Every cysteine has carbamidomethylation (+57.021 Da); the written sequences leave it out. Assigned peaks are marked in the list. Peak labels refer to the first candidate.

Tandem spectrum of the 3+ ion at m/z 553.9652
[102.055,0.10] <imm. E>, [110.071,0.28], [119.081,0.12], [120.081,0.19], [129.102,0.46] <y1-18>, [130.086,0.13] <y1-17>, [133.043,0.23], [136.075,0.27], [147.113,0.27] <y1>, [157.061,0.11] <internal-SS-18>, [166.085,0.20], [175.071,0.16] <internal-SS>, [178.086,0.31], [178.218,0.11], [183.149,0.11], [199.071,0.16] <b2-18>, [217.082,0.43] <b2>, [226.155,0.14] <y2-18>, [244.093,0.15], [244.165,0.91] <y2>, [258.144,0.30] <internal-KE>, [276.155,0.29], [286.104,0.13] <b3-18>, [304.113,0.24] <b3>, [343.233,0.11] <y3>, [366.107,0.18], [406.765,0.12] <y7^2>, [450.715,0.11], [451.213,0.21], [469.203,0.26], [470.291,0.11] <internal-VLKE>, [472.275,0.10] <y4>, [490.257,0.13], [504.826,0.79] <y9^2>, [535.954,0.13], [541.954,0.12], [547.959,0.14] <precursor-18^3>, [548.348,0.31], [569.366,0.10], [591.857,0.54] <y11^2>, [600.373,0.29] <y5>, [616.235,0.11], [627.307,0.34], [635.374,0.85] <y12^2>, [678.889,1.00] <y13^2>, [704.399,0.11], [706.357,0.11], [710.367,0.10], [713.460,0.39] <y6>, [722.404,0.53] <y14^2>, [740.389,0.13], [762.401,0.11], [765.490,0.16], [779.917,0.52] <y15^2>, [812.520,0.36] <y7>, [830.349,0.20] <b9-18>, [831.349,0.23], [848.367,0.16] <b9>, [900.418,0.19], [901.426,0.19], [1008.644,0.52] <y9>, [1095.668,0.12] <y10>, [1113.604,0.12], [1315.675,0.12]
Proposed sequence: TN(deam)SSSSSPVVLKEVPK
Est. probability: 0.99
Modified residues: deamidation on N2; Molecular formula: C71H122N18O27; Cleavages seen: 14 of 15; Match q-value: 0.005; Residues whose order the peaks leave open: P8-V9

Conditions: The sample: run type: standard; material: synthetic tryptic peptide pool. Fragmentation: HCD; instrument: Orbitrap Fusion ETD. These are synthetic peptides, not a digest.